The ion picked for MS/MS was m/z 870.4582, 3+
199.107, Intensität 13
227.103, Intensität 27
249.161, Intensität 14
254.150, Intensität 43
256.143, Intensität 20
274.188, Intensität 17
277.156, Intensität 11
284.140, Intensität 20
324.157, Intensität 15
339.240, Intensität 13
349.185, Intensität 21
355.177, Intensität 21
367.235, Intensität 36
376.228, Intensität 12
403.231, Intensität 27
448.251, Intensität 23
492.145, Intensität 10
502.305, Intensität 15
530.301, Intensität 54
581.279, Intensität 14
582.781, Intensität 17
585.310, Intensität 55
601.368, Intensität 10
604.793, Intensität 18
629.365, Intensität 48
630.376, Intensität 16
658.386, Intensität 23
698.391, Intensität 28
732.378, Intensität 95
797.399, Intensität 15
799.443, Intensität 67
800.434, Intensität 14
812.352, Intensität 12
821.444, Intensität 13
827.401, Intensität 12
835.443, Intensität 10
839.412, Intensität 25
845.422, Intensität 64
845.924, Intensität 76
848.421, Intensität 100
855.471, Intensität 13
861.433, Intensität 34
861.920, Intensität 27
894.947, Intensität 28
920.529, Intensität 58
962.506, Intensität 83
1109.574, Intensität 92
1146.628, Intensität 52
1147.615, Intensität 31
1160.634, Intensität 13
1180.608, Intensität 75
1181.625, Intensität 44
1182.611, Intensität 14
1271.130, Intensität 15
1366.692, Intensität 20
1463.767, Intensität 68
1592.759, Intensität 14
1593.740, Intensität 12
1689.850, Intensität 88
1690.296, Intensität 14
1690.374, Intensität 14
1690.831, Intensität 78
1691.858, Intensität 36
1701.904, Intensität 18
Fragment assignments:
349.185 y3
448.251 y4
585.310 y5
698.391 y6
799.443 y7
962.506 y8
1109.574 y9
1180.608 y10
1366.692 y11
1463.767 y12
732.378 y12^2
1592.759 y13
1689.850 y14
845.422 y14^2
894.947 y15^2
658.386 b6
821.444 b7
920.529 b8
1146.628 b10
199.107 internal PE-28
227.103 internal PE
249.161 internal IY-28
254.150 internal PGV
256.143 internal PW-28
277.156 internal IY
284.140 internal PW
324.157 internal PEP
355.177 internal PWA
367.235 internal PGVI
530.301 internal PGVIY
629.365 internal PGVIYV
845.924 y14^2 13C
Likeliest peptide: KYPGVIYVPEPWAFYTLHVSSR
ID confidence: 0.99
Modified residues: none | Calculated mass: 2608.3478 Da | Precursor error: +1.9 ppm | Share of listed intensity explained: 65% | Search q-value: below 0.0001 | Protein: Ceroid-lipofuscinosis neuronal protein 6 (CLN6, Q9NWW5) | Position in protein: 289-310 | Taxon: Homo sapiens | Neutral mass: 2608.353 Da | Stretches of unproven order: K1-I6, S20-R22

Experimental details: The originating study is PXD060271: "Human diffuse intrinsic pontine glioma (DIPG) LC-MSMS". Organism: Homo sapiens. Experimental condition: material: cells; extract: anti-Flag immunoprecipitation. Digestion protease: trypsin. These are HCD spectra acquired on Q Exactive HF.